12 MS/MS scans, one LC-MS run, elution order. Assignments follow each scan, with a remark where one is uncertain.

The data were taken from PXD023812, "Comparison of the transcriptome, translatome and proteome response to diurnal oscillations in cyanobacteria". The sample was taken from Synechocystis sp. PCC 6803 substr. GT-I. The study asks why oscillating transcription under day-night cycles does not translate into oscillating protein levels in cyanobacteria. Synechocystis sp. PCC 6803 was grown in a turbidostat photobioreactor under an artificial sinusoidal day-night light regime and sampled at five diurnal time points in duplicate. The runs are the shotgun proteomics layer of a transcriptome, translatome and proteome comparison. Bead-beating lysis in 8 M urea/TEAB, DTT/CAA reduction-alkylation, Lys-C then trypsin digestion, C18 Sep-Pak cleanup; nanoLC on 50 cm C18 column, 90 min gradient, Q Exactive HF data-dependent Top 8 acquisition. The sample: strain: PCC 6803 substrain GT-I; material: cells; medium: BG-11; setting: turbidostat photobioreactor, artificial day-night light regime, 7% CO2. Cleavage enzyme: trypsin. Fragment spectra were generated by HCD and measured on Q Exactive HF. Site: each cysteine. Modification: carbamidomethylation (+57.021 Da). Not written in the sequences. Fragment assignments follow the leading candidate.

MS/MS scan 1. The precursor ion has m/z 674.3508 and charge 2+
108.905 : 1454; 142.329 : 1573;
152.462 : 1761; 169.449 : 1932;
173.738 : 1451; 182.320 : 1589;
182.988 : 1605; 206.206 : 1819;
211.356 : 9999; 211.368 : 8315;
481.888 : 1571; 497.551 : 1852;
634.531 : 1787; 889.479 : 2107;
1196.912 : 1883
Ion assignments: y8 889.48
Interpretation: [+42.0106]-M[+15.9949]RLEISSPQTK, probability 45%; or other, probability 55%
Precursor neutral mass: 1346.687 Da

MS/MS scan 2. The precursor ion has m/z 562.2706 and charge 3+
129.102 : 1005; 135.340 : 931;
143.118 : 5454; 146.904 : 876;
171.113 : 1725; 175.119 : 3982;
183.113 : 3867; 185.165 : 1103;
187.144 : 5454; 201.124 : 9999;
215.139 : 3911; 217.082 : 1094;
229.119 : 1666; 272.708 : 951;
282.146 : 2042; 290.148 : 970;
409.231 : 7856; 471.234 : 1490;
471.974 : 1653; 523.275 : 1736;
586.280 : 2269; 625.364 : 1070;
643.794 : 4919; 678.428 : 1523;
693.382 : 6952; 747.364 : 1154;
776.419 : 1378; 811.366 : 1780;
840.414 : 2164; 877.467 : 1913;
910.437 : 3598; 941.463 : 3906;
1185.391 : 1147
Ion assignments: int. VA-CO 143.12 | int. VA 171.11 | y1 175.12 | a2 201.12 | int. DT 217.08 | b2 229.12 | b3-H2O 282.15 | y3 409.23 | y8++ 471.23 | y4 523.28 | y10++ 586.28 | y11++ 643.79 | y6 693.38 | y7-CH4SO 776.42 | y7 840.41 | y8-CH4SO 877.47 | y8 941.46
Interpretation: EVAVDTETM[+15.9949]GLNPHR, probability 99%
Precursor mass error: +0.8 ppm
Intensity explained: 66%
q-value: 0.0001
Protein match: Ribonuclease D (rnd, Q55641)
Protein positions: 30-44
Precursor neutral mass: 1683.790 Da

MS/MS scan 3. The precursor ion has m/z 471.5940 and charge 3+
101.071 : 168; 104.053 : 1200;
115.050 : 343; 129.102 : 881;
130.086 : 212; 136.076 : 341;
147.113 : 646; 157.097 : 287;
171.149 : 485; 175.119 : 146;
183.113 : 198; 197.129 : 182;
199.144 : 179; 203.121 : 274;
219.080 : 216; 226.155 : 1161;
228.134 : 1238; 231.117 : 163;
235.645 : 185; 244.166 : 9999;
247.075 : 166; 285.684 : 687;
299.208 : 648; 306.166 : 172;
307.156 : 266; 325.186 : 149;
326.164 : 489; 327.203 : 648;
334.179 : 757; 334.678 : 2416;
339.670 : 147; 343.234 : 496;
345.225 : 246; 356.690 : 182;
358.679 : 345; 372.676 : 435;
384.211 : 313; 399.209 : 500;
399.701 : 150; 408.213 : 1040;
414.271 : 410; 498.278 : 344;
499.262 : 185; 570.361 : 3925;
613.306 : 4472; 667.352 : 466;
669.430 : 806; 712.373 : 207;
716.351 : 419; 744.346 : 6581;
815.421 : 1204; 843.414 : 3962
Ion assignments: immonium Q 101.07 | immonium M 104.05 | b2 115.05 | y1-H2O 129.10 | y1-NH3 130.09 | y1 147.11 | int. VG 157.10 | int. VV-CO 171.15 | int. VP 197.13 | int. VV 199.14 | int. MV-CO 203.12 | int. DM-CO 219.08 | y2-H2O 226.16 | int. VGA 228.13 | int. MV 231.12 | y2 244.17 | int. DM 247.08 | y6++ 285.68 | b6++ 307.16 | int. GAVP 325.19 | int. VVGA 327.20 | y3 343.23 | b7++ 372.68 | b4 399.21 | y4 414.27 | b5 498.28 | int. QRVD 499.26 | y6 570.36 | b6 613.31 | y7 669.43 | a7 716.35 | b7 744.35 | a8 815.42 | b8 843.41
Interpretation: GGQRVDMVVGAVPK, probability 99%
Precursor mass error: -0.3 ppm
Intensity explained: 84%
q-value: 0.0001
Protein match: Thioredoxin (trxA, P52231)
Protein positions: 83-96
Precursor neutral mass: 1411.760 Da

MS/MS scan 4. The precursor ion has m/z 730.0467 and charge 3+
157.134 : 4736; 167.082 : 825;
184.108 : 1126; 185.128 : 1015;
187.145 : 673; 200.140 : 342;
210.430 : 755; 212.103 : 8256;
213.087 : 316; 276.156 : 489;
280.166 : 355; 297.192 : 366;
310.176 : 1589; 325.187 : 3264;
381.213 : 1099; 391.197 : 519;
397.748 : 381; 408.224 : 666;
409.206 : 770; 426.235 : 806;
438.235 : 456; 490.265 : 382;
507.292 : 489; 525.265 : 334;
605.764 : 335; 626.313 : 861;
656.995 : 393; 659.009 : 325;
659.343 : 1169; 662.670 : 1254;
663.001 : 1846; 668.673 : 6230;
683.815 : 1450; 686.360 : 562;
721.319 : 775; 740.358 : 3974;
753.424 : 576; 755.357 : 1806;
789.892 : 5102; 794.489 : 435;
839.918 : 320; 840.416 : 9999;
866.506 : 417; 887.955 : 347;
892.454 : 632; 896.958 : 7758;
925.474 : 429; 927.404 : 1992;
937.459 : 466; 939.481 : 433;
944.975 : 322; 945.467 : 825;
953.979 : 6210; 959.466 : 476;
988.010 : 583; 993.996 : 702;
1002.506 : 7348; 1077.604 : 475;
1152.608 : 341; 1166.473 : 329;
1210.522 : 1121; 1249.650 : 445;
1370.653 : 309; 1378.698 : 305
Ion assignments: nothing assigned
Interpretation: unassigned
Precursor neutral mass: 2187.118 Da

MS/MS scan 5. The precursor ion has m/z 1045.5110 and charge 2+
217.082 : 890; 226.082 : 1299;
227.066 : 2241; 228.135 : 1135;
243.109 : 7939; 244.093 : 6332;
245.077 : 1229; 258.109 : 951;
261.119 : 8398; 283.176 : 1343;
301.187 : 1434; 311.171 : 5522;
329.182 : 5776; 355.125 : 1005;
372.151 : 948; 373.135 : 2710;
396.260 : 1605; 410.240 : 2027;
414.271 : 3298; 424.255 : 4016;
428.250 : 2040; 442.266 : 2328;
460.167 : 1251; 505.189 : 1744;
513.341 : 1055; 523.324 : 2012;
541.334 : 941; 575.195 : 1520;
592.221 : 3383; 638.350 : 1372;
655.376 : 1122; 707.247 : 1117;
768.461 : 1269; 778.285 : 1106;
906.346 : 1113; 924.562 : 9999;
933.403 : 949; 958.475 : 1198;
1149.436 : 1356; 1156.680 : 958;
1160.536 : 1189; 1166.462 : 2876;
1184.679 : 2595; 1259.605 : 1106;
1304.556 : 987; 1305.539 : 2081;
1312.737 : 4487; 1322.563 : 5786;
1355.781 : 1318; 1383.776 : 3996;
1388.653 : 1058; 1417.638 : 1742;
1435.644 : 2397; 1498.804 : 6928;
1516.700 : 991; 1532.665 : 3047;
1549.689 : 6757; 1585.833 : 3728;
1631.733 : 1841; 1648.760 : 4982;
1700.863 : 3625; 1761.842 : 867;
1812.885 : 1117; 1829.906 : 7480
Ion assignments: nothing assigned
Interpretation: no reliable match
Precursor neutral mass: 2089.007 Da

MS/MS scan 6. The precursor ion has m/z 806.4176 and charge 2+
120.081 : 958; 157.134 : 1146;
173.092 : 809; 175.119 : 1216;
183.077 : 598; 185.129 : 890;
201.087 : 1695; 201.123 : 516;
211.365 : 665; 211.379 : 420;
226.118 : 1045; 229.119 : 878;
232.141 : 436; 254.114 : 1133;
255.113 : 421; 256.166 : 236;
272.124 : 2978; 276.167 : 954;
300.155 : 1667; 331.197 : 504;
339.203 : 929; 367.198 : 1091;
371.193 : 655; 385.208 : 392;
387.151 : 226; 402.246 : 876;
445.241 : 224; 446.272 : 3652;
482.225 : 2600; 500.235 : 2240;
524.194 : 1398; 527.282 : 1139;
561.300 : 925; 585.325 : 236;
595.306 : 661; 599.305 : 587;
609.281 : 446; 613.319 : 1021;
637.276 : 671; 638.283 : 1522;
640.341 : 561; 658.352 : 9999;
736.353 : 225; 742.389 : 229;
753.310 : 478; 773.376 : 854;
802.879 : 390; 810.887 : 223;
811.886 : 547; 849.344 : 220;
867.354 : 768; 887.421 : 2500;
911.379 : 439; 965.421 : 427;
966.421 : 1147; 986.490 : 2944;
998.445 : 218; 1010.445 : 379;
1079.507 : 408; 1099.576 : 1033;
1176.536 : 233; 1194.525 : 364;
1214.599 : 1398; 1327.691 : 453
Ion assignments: nothing assigned
Interpretation: none found
Precursor neutral mass: 1610.821 Da

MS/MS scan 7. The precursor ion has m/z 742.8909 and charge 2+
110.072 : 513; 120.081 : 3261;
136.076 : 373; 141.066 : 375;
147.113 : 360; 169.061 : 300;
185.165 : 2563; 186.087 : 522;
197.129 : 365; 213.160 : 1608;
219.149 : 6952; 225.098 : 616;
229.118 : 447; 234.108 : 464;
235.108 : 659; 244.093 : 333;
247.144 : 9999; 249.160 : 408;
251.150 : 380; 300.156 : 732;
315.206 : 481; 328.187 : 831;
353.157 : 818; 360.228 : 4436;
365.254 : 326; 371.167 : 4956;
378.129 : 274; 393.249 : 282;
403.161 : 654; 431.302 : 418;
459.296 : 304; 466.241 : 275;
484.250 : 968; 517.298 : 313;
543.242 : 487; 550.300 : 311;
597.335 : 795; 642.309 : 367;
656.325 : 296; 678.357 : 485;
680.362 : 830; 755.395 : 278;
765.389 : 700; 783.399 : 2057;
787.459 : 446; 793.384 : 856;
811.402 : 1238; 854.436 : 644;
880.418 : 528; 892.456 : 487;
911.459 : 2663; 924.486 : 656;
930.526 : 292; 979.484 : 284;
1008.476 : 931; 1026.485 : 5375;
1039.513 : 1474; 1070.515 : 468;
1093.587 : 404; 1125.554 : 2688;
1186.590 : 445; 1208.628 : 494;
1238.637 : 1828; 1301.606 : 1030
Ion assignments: nothing assigned
Interpretation: no reliable match
Precursor neutral mass: 1483.767 Da

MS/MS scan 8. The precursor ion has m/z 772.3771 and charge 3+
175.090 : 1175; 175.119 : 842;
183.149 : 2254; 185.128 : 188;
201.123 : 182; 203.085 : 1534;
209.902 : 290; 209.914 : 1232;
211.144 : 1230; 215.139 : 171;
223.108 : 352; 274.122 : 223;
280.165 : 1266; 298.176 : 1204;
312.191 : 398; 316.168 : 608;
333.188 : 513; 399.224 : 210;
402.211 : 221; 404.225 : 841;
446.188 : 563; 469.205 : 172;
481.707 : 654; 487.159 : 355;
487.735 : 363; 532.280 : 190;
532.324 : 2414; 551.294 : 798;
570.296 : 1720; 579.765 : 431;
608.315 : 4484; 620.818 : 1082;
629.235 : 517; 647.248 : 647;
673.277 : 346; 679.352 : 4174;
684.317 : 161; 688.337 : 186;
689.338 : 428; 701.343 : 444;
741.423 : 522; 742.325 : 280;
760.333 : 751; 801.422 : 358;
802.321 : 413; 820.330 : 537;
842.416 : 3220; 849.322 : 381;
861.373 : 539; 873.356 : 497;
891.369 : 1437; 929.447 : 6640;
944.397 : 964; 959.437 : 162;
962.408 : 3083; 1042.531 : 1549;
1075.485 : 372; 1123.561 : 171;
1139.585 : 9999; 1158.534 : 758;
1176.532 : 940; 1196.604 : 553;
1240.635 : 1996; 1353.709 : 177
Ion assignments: a2 175.09 | y1 175.12 | int. PL-CO 183.15 | int. AI 185.13 | int. LS 201.12 | b2 203.09 | int. PL 211.14 | int. IT 215.14 | int. IC 274.12 | int. PLS-H2O 280.17 | int. PLS 298.18 | int. ITP 312.19 | b3 316.17 | y3 333.19 | int. TPLS 399.22 | y4 404.23 | int. PLSYA 532.28 | y5 551.29 | y11++ 570.30 | y6 608.32 | y12++ 620.82 | b7-H2O 673.28 | y7 679.35 | b8-H2O 802.32 | b8 820.33 | y8 842.42 | b9-H2O 873.36 | b9 891.37 | y9 929.45 | b10-H2O 944.40 | b10 962.41 | y10 1042.53 | b11 1075.49 | y11 1139.59 | b12-H2O 1158.53 | b12 1176.53 | y12 1240.64 | y13 1353.71
Interpretation: AMICGGTEAAITPLSYAGFASAR, probability 99%
Precursor mass error: +0.4 ppm
Intensity explained: 82%
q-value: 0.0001
Protein match: 3-oxoacyl-[acyl-carrier-protein] synthase 2 (fabF, P73283)
Protein positions: 188-210
Precursor neutral mass: 2314.109 Da

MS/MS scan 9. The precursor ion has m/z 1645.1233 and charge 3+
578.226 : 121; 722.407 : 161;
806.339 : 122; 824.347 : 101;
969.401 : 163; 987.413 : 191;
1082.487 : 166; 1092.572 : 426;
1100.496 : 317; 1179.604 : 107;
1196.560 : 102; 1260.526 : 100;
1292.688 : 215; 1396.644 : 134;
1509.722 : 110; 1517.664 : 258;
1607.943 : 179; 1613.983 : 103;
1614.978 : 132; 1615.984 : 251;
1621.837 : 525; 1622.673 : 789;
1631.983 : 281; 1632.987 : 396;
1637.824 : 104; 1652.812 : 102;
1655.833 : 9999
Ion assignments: nothing assigned
Interpretation: none found
Precursor neutral mass: 4932.348 Da

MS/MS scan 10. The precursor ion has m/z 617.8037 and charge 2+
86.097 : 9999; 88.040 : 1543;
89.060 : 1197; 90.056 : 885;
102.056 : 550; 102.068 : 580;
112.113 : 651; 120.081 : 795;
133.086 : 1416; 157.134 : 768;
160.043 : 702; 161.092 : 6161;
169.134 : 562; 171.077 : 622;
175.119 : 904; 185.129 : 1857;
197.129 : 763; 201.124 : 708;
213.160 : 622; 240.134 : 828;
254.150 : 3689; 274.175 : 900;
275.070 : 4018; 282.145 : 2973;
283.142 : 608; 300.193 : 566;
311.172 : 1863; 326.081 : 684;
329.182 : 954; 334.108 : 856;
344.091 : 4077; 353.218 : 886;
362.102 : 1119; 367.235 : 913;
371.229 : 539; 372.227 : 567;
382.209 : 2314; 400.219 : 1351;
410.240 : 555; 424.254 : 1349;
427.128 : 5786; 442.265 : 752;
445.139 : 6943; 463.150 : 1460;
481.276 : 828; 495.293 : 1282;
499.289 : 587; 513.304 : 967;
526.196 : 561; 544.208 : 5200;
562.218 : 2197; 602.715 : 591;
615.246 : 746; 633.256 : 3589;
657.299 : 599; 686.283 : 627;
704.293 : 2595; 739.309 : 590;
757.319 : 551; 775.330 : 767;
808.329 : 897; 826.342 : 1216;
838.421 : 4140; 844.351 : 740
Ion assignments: nothing assigned
Interpretation: unassigned
Precursor neutral mass: 1233.593 Da

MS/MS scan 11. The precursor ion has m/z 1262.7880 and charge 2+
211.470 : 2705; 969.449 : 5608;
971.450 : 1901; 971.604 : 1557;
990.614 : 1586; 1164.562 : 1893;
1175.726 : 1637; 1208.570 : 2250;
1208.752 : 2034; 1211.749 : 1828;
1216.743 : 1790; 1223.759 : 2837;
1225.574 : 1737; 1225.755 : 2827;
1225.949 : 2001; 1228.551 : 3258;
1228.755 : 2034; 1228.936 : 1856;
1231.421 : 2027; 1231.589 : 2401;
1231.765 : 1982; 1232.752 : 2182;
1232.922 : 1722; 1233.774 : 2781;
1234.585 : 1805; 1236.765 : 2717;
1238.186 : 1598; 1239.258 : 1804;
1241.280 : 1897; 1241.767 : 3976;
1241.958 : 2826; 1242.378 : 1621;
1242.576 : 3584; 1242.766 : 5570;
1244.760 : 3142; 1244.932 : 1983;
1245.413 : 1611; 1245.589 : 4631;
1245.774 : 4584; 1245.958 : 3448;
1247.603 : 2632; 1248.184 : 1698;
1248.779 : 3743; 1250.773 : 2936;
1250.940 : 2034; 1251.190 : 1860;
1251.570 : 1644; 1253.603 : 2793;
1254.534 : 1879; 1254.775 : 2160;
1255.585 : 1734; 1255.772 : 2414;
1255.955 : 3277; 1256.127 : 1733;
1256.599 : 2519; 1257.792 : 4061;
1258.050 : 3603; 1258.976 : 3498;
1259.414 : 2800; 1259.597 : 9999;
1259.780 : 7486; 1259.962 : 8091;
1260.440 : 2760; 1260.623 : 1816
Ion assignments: nothing assigned
Interpretation: none found
Precursor neutral mass: 2523.561 Da

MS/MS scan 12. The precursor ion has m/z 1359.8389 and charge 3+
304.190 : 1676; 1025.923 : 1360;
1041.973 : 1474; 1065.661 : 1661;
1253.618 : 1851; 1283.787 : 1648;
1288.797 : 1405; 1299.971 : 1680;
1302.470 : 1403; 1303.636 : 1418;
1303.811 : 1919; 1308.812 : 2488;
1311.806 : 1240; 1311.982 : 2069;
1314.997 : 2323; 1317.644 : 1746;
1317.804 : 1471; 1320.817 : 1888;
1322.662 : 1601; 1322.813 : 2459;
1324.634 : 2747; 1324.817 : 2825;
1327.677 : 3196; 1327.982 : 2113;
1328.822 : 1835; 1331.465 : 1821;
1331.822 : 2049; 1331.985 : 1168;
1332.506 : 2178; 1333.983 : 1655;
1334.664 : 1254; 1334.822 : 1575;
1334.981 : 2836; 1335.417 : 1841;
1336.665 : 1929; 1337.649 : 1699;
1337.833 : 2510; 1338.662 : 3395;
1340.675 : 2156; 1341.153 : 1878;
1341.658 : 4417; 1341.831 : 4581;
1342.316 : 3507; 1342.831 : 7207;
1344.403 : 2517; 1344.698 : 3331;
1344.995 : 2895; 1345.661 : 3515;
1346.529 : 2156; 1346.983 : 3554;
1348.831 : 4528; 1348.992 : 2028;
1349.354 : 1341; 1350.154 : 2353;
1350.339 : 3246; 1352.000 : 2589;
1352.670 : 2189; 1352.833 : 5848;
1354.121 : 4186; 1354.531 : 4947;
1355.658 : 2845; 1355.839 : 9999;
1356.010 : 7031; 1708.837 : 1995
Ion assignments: nothing assigned
Interpretation: no peptide assigned
Precursor neutral mass: 4076.495 Da